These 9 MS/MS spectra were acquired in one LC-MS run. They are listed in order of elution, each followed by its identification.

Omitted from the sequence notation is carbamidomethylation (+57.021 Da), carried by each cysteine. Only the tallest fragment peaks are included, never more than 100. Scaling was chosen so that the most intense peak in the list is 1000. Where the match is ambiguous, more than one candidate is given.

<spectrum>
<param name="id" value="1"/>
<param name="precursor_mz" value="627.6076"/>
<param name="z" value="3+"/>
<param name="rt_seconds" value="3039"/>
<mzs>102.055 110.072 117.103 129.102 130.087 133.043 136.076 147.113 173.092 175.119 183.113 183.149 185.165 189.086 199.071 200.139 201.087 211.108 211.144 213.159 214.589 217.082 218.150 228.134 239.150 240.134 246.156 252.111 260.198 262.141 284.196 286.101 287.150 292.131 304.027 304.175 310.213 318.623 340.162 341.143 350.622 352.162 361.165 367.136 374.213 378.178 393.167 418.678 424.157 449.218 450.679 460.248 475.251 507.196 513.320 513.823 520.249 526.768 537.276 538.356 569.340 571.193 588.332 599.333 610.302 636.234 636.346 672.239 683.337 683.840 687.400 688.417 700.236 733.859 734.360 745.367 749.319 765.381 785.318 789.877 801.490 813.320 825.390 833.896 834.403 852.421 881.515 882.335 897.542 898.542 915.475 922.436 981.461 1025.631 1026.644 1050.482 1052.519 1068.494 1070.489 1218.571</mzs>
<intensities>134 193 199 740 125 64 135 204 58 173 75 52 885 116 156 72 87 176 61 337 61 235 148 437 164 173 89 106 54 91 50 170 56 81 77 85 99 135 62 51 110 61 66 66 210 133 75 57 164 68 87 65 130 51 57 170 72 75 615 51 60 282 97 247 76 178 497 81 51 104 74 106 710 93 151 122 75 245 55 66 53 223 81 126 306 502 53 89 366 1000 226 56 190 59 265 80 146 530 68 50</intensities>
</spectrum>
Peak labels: 175.119 (y1) | 246.156 (y2) | 374.213 (y3) | 537.276 (y4) | 636.346 (y5) | 765.381 (y6) | 852.421 (y7) | 981.461 (y8) | 1068.494 (y9) | 252.111 (b2) | 367.136 (b3) | 424.157 (b4) | 571.193 (b5) | 286.101 (b5 2+) | 700.236 (b6) | 350.622 (b6 2+) | 813.320 (b7) | 450.679 (b8 2+) | 520.249 (y4-NH3) | 834.403 (y7-H2O) | 1050.482 (y9-H2O) | 507.196 (b5-CH4SO) | 636.234 (b6-CH4SO) | 749.319 (b7-CH4SO) | 882.335 (b8-H2O) | 672.239 (a6) | 102.055 (immonium E) | 110.072 (immonium H) | 136.076 (immonium Y)
Leading candidate: HNDGM[+15.9949]EISESEVYQAR, probability 99%
Mods: oxidation on M5 | Share of listed intensity explained: 38% | Source protein: Carbamoyl phosphate synthase large chain (carB, A0AAI8QGU9)
Looks chimeric with: VQKPIVINVDK (2+), giving 147.113 (y1) | 228.134 (b2) | 262.141 (y2) | 475.251 (y4) | 588.332 (y5) | 687.400 (y6) | 897.542 (y8) | 1025.631 (y9)

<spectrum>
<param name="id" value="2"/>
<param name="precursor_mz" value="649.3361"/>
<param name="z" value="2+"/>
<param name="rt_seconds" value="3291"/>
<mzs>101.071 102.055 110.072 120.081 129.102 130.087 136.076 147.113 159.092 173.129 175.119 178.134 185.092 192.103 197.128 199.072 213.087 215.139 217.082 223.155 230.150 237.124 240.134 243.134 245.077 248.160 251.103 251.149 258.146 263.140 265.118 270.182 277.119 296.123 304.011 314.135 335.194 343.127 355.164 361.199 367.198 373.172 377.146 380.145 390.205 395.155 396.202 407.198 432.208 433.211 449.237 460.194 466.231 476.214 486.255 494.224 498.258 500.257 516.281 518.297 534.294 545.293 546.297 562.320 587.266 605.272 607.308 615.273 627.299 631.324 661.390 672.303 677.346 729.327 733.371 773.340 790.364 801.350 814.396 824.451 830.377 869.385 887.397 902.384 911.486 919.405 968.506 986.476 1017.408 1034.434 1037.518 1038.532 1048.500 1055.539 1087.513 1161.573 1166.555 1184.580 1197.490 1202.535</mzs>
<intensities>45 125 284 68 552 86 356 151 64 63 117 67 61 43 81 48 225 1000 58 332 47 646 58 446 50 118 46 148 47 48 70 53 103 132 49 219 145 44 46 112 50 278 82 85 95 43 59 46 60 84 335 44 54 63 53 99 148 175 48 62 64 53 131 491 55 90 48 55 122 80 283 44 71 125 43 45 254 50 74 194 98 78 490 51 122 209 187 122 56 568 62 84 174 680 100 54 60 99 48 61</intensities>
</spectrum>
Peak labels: 147.113 (y1) | 248.160 (y2) | 335.194 (y3) | 449.237 (y4) | 562.320 (y5) | 661.390 (y6) | 824.451 (y7) | 911.486 (y8) | 968.506 (y9) | 1055.539 (y10) | 1184.580 (y11) | 243.134 (b2) | 129.102 (y1-H2O) | 130.087 (y1-NH3) | 230.150 (y2-H2O) | 432.208 (y4-NH3) | 545.293 (y5-NH3) | 1037.518 (y10-H2O) | 215.139 (a2) | 395.155 (int SGSY) | 102.055 (immonium E) | 136.076 (immonium Y)
Leading candidate: LESGSYVLNSTK, probability 99%
Mods: none | Share of listed intensity explained: 40% | Source protein: Elongation factor G (fusA, A0AAI8MNR2)

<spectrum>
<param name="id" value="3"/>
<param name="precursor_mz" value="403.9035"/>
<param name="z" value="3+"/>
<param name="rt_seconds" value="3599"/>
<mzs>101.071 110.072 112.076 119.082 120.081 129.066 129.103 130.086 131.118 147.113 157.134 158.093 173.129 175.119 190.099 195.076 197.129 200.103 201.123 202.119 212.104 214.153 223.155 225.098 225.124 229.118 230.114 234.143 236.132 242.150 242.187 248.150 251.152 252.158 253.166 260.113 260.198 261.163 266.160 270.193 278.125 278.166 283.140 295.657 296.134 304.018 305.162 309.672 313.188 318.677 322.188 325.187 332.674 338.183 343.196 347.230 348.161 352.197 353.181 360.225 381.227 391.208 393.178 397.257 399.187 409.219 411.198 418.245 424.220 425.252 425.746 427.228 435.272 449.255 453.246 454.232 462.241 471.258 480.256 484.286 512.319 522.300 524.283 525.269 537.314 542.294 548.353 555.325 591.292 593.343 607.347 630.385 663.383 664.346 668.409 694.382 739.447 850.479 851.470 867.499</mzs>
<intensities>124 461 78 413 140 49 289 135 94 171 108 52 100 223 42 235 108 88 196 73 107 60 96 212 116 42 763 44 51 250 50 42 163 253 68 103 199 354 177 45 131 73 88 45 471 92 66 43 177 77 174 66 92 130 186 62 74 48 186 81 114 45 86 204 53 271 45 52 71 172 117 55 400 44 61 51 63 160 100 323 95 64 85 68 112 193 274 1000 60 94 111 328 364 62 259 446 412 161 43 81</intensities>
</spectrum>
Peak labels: 147.113 (y1) | 260.198 (y2) | 397.257 (y3) | 484.286 (y4) | 555.325 (y5) | 278.166 (y5 2+) | 668.409 (y6) | 739.447 (y7) | 867.499 (y8) | 230.114 (b2) | 343.196 (b3) | 471.258 (b4) | 542.294 (b5) | 129.103 (y1-H2O) | 130.086 (y1-NH3) | 242.187 (y2-H2O) | 537.314 (y5-H2O) | 850.479 (y8-NH3) | 425.252 (y8-H2O 2+) | 425.746 (y8-NH3 2+) | 212.104 (b2-H2O) | 325.187 (b3-H2O) | 453.246 (b4-H2O) | 454.232 (b4-NH3) | 524.283 (b5-H2O) | 525.269 (b5-NH3) | 202.119 (a2) | 278.125 (int ASH-H2O) | 296.134 (int ASH) | 313.188 (int IQA) | 338.183 (int SHL) | 409.219 (int LASH) | 101.071 (immonium Q) | 110.072 (immonium H)
Leading candidate: TQIQALASHLK, probability 99%
Mods: none | Share of listed intensity explained: 47% | Source protein: Acetylornithine aminotransferase (argD, A0AAI8MPN4)
Looks chimeric with: HKPSVDILFR (3+), giving 175.119 (y1) | 266.160 (b2) | 322.188 (y2) | 435.272 (y3) | 548.353 (y4) | 663.383 (y5) | 664.346 (b6)

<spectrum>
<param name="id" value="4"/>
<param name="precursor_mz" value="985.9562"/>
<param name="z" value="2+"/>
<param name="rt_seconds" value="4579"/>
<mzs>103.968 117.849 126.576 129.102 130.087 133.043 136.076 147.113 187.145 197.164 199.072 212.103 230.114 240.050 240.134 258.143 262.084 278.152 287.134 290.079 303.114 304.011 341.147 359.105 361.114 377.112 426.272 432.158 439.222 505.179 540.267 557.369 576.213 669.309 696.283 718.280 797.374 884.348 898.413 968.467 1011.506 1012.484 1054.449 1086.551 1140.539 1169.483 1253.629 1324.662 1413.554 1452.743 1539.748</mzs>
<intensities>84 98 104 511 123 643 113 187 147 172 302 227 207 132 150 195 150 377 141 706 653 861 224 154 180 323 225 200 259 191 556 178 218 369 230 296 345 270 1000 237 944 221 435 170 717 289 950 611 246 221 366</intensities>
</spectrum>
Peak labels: 147.113 (y1) | 439.222 (y3) | 540.267 (y4) | 669.309 (y5) | 797.374 (y6) | 898.413 (y7) | 1011.506 (y8) | 1140.539 (y9) | 1253.629 (y10) | 1324.662 (y11) | 1452.743 (y12) | 1539.748 (y13) | 303.114 (b3) | 432.158 (b4) | 718.280 (b7) | 129.102 (y1-H2O) | 130.087 (y1-NH3) | 258.143 (y2-H2O) | 212.103 (int TQ-H2O) | 230.114 (int TQ) | 287.134 (int SQA) | 290.079 (int CE) | 359.105 (int CES-H2O) | 377.112 (int CES) | 133.043 (immonium C(cam)) | 136.076 (immonium Y)
Leading candidate: AACESQALEITQETYEK, probability 99%
Mods: only the fixed ones | Share of listed intensity explained: 65% | Source protein: Uncharacterized protein (HCBAA847_1446, A0AAI8MNC9)

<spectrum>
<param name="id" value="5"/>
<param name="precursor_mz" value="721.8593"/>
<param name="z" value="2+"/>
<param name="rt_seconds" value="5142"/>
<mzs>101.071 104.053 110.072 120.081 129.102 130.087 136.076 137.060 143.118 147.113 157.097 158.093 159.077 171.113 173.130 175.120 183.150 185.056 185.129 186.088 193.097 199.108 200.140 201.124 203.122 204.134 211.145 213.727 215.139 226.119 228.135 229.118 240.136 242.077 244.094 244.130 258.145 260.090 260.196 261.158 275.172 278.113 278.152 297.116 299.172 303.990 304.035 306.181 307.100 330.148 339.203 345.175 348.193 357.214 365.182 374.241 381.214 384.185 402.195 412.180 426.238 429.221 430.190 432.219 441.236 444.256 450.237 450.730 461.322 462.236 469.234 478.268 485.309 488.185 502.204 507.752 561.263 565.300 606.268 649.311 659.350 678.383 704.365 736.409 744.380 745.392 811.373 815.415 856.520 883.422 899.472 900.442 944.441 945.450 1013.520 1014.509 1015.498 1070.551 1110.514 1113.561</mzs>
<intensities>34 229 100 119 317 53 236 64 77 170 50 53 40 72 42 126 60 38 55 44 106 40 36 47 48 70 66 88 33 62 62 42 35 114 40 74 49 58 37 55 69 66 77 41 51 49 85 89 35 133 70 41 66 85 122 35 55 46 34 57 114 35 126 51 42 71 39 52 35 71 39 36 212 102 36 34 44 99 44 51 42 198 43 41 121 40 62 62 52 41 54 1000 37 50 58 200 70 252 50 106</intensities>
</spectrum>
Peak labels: 175.120 (y1) | 432.219 (y3) | 561.263 (y4) | 402.195 (y6 2+) | 900.442 (y7) | 450.730 (y7 2+) | 1013.520 (y8) | 1070.551 (y9) | 260.090 (b3) | 430.190 (b5) | 158.093 (y1-NH3) | 883.422 (y7-NH3) | 185.056 (b2-H2O) | 242.077 (b3-H2O) | 412.180 (b5-H2O) | 228.135 (int GIG) | 240.136 (int SGI-H2O) | 258.145 (int SGI) | 101.071 (immonium Q)
Leading candidate: DSGIGIPLEEQER, probability 99%
Mods: none | Share of listed intensity explained: 27% | Source protein: histidine kinase (HCBAA847_0470, A0AAI8MMM1)

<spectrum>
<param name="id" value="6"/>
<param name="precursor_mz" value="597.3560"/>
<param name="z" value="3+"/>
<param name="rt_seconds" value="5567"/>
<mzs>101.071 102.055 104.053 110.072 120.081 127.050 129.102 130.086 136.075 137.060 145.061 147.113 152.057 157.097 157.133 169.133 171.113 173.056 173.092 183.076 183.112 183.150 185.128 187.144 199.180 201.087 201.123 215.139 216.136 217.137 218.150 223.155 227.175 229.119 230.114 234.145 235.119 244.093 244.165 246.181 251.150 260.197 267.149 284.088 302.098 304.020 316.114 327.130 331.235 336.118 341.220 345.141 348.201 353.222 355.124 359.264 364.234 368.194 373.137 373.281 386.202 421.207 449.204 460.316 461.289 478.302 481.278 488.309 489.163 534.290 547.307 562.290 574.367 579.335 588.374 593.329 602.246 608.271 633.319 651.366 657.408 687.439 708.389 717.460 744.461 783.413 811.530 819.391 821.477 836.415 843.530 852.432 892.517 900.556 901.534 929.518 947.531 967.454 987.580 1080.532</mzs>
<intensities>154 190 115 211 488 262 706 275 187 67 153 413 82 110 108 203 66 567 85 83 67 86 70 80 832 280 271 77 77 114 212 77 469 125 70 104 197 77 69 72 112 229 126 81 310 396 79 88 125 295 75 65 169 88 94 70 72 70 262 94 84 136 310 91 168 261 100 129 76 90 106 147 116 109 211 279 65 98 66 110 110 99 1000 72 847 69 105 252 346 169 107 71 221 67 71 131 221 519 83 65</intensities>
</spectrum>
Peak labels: 147.113 (y1) | 246.181 (y2) | 359.264 (y3) | 460.316 (y4) | 588.374 (y5) | 687.439 (y6) | 744.461 (y7) | 843.530 (y8) | 900.556 (y9) | 987.580 (y10) | 348.201 (b3) | 461.289 (b4) | 574.367 (b5) | 947.531 (b9) | 129.102 (y1-H2O) | 130.086 (y1-NH3) | 657.408 (b6-H2O) | 929.518 (b9-H2O) | 593.329 (b12-NH3 2+) | 183.150 (a2) | 364.234 (int HIL) | 386.202 (int GVQT) | 101.071 (immonium Q) | 110.072 (immonium H)
Leading candidate: IPHILTQSGVGVQTLVK, probability 99%
Mods: none | Share of listed intensity explained: 27% | Source protein: Ribonuclease (rnhB, A0AAI8MM20)

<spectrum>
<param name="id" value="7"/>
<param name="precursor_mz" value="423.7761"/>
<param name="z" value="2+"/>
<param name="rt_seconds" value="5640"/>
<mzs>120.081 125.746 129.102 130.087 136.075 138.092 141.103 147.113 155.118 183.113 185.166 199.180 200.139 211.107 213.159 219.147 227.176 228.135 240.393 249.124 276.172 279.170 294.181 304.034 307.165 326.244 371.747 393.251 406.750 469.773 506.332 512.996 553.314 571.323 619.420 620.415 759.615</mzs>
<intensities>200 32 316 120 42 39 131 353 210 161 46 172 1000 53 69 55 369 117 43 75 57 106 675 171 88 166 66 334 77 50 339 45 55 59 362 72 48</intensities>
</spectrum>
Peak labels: 147.113 (y1) | 294.181 (y2) | 393.251 (y3) | 506.332 (y4) | 619.420 (y5) | 228.135 (b2) | 129.102 (y1-H2O) | 130.087 (y1-NH3) | 276.172 (y2-H2O) | 211.107 (b2-NH3) | 200.139 (a2) | 185.166 (int LV-CO) | 199.180 (int II-CO) | 213.159 (int LV) | 227.176 (int II) | 326.244 (int ILV) | 120.081 (immonium F)
Leading candidate: NIILVFK, probability 99%
Mods: none | Share of listed intensity explained: 74% | Source protein: Uncharacterized protein (HCBAA847_1480, A0AAI8MND1)

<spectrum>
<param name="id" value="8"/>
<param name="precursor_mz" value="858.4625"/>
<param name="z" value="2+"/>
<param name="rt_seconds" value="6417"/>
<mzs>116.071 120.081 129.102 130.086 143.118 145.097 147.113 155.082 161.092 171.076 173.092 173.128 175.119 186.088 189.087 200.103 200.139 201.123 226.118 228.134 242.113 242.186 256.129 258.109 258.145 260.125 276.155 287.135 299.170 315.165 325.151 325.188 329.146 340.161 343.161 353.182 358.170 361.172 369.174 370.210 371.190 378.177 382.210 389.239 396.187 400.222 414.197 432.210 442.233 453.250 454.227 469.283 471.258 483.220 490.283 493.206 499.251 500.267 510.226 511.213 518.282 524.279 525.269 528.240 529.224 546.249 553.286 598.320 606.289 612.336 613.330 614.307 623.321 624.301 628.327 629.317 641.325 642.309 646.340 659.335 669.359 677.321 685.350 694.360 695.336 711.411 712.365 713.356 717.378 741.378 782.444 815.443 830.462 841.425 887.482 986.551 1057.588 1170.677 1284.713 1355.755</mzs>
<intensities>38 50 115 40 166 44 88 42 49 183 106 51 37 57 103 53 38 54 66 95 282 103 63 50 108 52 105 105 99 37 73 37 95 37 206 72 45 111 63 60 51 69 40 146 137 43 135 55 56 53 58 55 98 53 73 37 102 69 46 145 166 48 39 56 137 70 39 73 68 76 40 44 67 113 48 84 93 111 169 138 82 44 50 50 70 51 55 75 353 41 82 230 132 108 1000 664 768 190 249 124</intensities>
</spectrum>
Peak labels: 147.113 (y1) | 276.155 (y2) | 389.239 (y3) | 518.282 (y4) | 646.340 (y5) | 717.378 (y6) | 830.462 (y7) | 887.482 (y8) | 986.551 (y9) | 1057.588 (y10) | 1170.677 (y11) | 1284.713 (y12) | 1355.755 (y13) | 189.087 (b2) | 260.125 (b3) | 361.172 (b4) | 432.210 (b5) | 546.249 (b6) | 659.335 (b7) | 129.102 (y1-H2O) | 130.086 (y1-NH3) | 258.145 (y2-H2O) | 500.267 (y4-H2O) | 628.327 (y5-H2O) | 629.317 (y5-NH3) | 171.076 (b2-H2O) | 242.113 (b3-H2O) | 343.161 (b4-H2O) | 414.197 (b5-H2O) | 528.240 (b6-H2O) | 529.224 (b6-NH3) | 641.325 (b7-H2O) | 642.309 (b7-NH3) | 712.365 (b8-H2O) | 161.092 (a2) | 145.097 (int TA-CO) | 155.082 (int TA-H2O) | 173.092 (int TA) | 186.088 (int AN) | 200.103 (int AQ) | 200.139 (int NL-CO) | 228.134 (int NL) | 258.109 (int QE) | 287.135 (int TAN) | 299.170 (int ANL) | 329.146 (int AQE) | 353.182 (int QEI-H2O) | 358.170 (int ATAN) | 370.210 (int ANLA) | 371.190 (int QEI) | 400.222 (int TANL)
Leading candidate: STATANLAVGLAQEIEK, probability 99%
Mods: none | Share of listed intensity explained: 69% | Source protein: Septum site-determining protein MinD (minD, A0AAI8MPW2)

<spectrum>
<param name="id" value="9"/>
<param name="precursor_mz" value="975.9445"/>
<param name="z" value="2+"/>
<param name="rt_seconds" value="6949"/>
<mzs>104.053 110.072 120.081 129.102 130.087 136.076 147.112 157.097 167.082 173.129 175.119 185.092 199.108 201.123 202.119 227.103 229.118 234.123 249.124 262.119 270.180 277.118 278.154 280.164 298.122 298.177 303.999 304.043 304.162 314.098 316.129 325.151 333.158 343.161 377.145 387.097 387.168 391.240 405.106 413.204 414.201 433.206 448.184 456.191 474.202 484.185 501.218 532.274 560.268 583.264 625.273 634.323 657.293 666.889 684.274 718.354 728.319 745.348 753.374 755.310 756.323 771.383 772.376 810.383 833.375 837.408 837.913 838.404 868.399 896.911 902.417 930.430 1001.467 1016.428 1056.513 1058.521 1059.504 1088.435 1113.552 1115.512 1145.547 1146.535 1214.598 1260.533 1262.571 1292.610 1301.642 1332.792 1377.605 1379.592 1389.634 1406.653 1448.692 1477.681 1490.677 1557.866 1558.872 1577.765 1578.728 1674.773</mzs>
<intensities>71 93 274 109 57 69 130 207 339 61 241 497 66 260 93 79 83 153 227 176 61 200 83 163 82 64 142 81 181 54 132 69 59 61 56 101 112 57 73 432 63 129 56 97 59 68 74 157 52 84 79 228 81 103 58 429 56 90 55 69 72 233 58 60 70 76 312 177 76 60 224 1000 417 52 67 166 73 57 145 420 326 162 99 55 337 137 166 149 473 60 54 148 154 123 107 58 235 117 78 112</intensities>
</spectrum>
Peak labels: 175.119 (y1) | 583.264 (y5) | 810.383 (y7) | 1056.513 (y9) | 1113.552 (y10) | 1214.598 (y11) | 1301.642 (y12) | 1448.692 (y13) | 902.417 (y16-H2O 2+) | 387.097 (b3-NH3) | 104.053 (immonium M) | 120.081 (immonium F) | 136.076 (immonium Y)
Leading candidate: ENCVFSTGFVNIGYGMR, probability 90%
Mods: only the fixed ones | Share of listed intensity explained: 12% | Source protein: Nitrate reductase (napA, A0AAI8QH72)

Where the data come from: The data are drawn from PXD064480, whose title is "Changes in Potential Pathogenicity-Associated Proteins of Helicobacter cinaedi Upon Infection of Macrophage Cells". Organism: Helicobacter cinaedi CCUG 18818 = ATCC BAA-847. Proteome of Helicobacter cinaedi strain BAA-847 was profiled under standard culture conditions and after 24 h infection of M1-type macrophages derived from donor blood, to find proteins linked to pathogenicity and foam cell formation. Sample conditions: strain: ATCC BAA-847. The sample was digested using trypsin. Spectra were acquired on Q Exactive HF.